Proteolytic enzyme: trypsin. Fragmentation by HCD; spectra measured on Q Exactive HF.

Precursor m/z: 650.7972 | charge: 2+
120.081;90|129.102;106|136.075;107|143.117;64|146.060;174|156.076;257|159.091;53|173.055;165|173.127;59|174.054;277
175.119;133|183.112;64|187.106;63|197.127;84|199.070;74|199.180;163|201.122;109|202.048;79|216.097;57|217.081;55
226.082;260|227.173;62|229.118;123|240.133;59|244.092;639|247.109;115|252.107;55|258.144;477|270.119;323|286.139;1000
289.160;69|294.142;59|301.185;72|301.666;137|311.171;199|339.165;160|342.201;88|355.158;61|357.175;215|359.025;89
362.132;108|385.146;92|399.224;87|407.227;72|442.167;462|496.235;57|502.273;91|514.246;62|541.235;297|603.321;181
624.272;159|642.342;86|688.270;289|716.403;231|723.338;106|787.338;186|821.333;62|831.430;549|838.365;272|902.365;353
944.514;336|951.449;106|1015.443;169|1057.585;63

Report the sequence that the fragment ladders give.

For precursor m/z 650.7972 and charge 2+: neutral mass 1299.580 Da.

y series from the C-terminal end, starting value H2O + H+ (19.018):
y1 156.076: +137.058 = H
y2 270.119: +114.043 = N
y3 385.146: +115.027 = D
y4 442.167: +57.021 = G
y5 541.235: +99.068 = V
y6 688.270: +147.035 = M(+15.99)
y7 787.338: +99.068 = V
y8 902.365: +115.027 = D
y9 1015.443: +113.078 = L/I
Beyond the last y ion, up to the whole peptide (MH+): 285.14 = a gap that could be E + R, or V + W

Beginning at a proton (1.007), read the b ions from the N-terminus:
b2 173.055: +172.048 = a gap that could be D + G
b3 286.139: +113.084 = L/I
b4 399.224: +113.085 = L/I
b5 514.246: +115.022 = D

That gives {172.048}LLDVM(+15.99)VGDNH; these steps do not settle the rest. Any L could be I.

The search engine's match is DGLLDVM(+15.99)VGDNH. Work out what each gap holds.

- DG: calculated 172.048, observed 172.048
The peptide's calculated mass is 1299.577 Da.

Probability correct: 99%
Assigned peaks: b3 = 286.14 | a3 = 258.14 | y4 = 442.17 | y8 = 902.37 | y2 = 270.12 | y5 = 541.24 | y6 = 688.27 | y8-CH4SO = 838.37 | y1 = 156.08 | y7 = 787.34 | y9 = 1015.44 | b2 = 173.06 | y6-CH4SO = 624.27 | y7-CH4SO = 723.34 | y9-CH4SO = 951.45 | y3 = 385.15 | int. LLD = 342.20 | b4 = 399.22 | b5 = 514.25 | b5-H2O = 496.24 | y2-H2O = 252.11